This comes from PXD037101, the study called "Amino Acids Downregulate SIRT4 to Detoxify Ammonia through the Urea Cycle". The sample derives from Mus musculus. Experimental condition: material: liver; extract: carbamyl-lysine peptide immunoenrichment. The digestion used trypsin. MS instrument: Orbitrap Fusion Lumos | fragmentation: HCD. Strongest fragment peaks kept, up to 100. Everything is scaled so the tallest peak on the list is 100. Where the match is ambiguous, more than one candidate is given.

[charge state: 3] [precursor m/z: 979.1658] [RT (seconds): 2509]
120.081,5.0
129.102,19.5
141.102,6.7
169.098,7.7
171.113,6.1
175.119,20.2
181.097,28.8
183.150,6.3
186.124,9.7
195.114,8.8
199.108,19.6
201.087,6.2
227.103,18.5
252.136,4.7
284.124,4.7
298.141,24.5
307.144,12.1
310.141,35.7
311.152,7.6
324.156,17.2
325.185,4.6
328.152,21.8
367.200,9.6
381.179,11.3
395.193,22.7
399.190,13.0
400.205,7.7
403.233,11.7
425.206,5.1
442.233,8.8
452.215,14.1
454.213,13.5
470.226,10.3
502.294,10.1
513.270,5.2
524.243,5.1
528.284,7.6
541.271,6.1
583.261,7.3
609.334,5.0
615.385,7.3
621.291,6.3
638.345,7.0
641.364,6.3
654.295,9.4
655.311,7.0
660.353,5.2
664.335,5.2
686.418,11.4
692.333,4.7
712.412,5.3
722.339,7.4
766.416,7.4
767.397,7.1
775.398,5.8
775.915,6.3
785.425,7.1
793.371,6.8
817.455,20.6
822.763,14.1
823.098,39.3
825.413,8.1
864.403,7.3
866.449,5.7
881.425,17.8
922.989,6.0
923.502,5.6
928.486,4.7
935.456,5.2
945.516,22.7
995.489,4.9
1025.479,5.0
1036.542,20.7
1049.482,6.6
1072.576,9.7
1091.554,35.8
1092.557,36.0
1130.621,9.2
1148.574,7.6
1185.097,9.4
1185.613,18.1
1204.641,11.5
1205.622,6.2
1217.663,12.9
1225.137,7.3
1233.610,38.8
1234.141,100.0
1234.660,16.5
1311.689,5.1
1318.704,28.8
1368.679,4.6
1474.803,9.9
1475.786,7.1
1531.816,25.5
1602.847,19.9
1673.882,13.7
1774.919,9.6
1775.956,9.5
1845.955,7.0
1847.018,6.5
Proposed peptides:
- AAPTEPPEAPEATAAGGVTSK(+57.02)QMALVLDR (90%)
PTMs: carbamidomethylation on K21
Molecular formula: C125H207N35O44S
Monoisotopic mass: 2934.4757 Da
Mass error: -0.0 ppm
Protein: Triokinase/FMN cyclase (Tkfc, Q8VC30)
Position in protein: 352-380
Measured neutral mass: 2934.476 Da
Order taken from the database: A1-E5, P10-E11, G17-V18, L27-D28
Fragment ions: 175.119 -> y1; 403.233 -> y3; 502.294 -> y4; 615.385 -> y5; 686.418 -> y6; 817.455 -> y7; 945.516 -> y8; 1130.621 -> y9; 1217.663 -> y10; 609.334 -> y10^2; 1318.704 -> y11; 1474.803 -> y13; 1531.816 -> y14; 766.416 -> y14^2; 1602.847 -> y15; 1673.882 -> y16; 1774.919 -> y17; 1845.955 -> y18; 923.502 -> y18^2; 1036.542 -> y20^2; 1185.097 -> y23^2; 470.226 -> b5; 664.335 -> b7; 793.371 -> b8; 864.403 -> b9; 928.486 -> y8-17; 1225.137 -> y24-17^2; 452.215 -> b5-18; 298.141 -> internal PEA; 324.156 -> internal EPP; 395.193 -> internal PPEA